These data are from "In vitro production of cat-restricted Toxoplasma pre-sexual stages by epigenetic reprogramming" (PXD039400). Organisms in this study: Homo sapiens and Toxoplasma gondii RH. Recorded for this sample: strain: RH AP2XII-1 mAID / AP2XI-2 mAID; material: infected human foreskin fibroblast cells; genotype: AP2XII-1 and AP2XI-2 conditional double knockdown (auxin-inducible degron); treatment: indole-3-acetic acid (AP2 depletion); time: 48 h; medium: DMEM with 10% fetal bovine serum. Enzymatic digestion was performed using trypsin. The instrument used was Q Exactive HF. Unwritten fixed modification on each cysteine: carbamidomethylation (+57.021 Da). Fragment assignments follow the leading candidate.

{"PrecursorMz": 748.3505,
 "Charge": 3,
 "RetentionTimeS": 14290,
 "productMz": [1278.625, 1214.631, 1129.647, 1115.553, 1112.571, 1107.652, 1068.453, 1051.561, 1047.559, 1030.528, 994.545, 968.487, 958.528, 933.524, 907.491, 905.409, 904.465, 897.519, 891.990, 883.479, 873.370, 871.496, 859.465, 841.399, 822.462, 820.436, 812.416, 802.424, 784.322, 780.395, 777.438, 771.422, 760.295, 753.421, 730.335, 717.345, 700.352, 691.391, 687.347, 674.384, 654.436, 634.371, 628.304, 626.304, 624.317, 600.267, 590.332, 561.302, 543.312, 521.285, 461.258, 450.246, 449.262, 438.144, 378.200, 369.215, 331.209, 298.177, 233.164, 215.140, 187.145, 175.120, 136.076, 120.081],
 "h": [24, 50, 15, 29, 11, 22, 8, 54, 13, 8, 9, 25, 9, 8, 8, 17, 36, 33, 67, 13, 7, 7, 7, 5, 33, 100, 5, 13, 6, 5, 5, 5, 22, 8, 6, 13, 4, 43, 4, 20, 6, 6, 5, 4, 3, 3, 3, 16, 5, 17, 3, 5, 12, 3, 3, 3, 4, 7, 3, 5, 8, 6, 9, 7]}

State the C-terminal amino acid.
Arginine, symbol R.

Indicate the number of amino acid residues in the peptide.
Residue count: 19.

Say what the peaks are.
175.120 = y1 +R | 450.246 = y4 +FAG | 521.285 = y5 +A | 634.371 = y6 +I | 691.391 = y7 +G | 820.436 = y8 +E | 933.524 = y9 +I | 1047.559 = y10 +N | 760.295 = b6 | 873.370 = b7 +I | 802.424 = y8-H2O | 1030.528 = y10-NH3 | 438.144 = int YCN | 120.081 = imm F | 136.076 = imm Y

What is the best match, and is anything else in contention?
DEQCNIIYCNIEGIAFAGR
Estimated confidence: 0.99
Probable co-eluting peptide: TLYFM(ox)FLTEGVR [z=2] - 215.140 = b2 | 331.209 = y3 | 378.200 = b3 | 561.302 = y5 | 674.384 = y6 | 968.487 = y8 | 1115.553 = y9 | 1278.625 = y10